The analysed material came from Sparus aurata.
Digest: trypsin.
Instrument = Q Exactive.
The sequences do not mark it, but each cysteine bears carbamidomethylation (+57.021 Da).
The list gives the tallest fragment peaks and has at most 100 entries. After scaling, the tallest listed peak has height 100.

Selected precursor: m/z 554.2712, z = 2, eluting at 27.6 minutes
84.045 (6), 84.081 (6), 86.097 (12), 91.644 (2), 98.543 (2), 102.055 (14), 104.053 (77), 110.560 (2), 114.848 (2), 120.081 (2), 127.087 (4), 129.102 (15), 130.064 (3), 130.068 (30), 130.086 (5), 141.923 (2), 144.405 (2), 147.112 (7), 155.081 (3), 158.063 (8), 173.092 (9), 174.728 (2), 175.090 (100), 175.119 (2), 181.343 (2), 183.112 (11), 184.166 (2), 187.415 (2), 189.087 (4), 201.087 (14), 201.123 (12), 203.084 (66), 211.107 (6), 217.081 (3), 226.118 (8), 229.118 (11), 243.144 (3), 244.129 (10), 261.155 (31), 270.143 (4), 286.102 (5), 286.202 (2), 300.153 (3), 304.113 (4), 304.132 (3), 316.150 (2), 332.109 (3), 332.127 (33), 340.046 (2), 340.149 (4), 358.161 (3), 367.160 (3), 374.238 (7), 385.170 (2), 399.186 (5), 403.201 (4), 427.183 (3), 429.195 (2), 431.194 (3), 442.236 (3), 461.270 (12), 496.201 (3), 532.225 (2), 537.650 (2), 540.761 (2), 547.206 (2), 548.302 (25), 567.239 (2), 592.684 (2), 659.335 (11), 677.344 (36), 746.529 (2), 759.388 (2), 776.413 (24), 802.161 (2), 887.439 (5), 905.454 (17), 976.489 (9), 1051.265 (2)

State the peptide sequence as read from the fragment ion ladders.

The precursor has m/z 554.2712 and charge 2+, which gives a neutral mass of 1106.528 Da.

y series, C-terminal end first, starting from the mass of water plus a proton (19.018):
y1 147.112: +128.094 = K
y2 261.155: +114.043 = N
y3 374.238: +113.083 = L/I
y4 461.270: +87.032 = S
y5 548.302: +87.032 = S
y6 677.344: +129.042 = E
y7 776.413: +99.069 = V
y8 905.454: +129.041 = E
y9 976.489: +71.035 = A
Remaining mass between the last y ion and MH+: 131.05 = M

The b-ion series, read from the N-terminus, with a start of 1.007 (one proton):
b2 203.084: +202.077 = maybe A + M, or D + S, or T + T; order not shown
b3 332.127: +129.043 = E
b4 431.194: +99.067 = V

Answer: the peptide is MAEVESSINK, with calculated mass 1106.528 Da. The mass differences alone cannot distinguish L from I.

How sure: confident
Explained peaks:
y(1) +K: 147.11
y(2) +N: 261.16
y(3) +I: 374.24
y(4) +S: 461.27
y(5) +S: 548.30
y(6) +E: 677.34
y(7) +V: 776.41
y(8) +E: 905.45
y(9) +A: 976.49
b(2) +MA: 203.08
b(3) +E: 332.13
b(4) +V: 431.19
y(1)-H2O: 129.10
y(1)-NH3: 130.09
y(2)-H2O: 243.14
y(2)-NH3: 244.13
y(6)-H2O: 659.34
y(7)-NH3: 759.39
y(8)-H2O: 887.44
a(2): 175.09
a(3): 304.13
a(4): 403.20
internal AE-CO: 173.09
internal SI-H2O: 183.11
internal ES-CO: 189.09
internal AE: 201.09
internal SI: 201.12
internal EV-H2O: 211.11
internal ES: 217.08
internal EV: 229.12
internal ESS-H2O: 286.10
internal AEV: 300.15
internal ESS: 304.11
internal VES: 316.15
internal EVE-H2O: 340.15
internal EVE: 358.16
internal AEVE: 429.20
E-H2O immonium: 84.05
K-NH3 immonium: 84.08
L/I immonium: 86.10
E immonium: 102.06
M immonium: 104.05